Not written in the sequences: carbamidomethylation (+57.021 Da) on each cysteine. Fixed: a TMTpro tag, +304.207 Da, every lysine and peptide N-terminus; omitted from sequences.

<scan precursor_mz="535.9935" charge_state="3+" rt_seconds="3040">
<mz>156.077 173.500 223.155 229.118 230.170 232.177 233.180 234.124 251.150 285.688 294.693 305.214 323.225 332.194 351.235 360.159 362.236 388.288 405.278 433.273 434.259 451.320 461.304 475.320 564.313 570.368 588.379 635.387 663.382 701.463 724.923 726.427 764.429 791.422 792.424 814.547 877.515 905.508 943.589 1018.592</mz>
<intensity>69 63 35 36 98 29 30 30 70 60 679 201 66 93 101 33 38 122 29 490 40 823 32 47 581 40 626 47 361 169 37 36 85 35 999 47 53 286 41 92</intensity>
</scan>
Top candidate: QMVEILHK
Posterior probability: 0.99
Precursor error: +1.1 ppm | Matched intensity: 87% | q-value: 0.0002 | Protein match: Glutaredoxin-3 (Glrx3, Q9JLZ1) | Position in protein: 166-173 | Precursor neutral mass: 1604.959 Da
Fragment ions:
LH-CO internal: 223.16
VE internal: 229.12
LH internal: 251.15
y2(2+): 294.69
whole tag: 305.21
y3(2+): 351.24
MVE internal: 360.16
a1: 405.28
b1: 433.27
y1: 451.32
b2: 564.31
y2-H2O: 570.37
y2: 588.38
a3: 635.39
b3: 663.38
y3: 701.46
a4: 764.43
b4: 792.42
y4: 814.55
a5: 877.52
b5: 905.51
y5: 943.59
b6: 1018.59

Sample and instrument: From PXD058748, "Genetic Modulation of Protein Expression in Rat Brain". This one is from Rattus norvegicus. Sample conditions: material: whole brain. The proteins underwent trypsin digestion. Fragmentation: HCD; instrument: Orbitrap Fusion.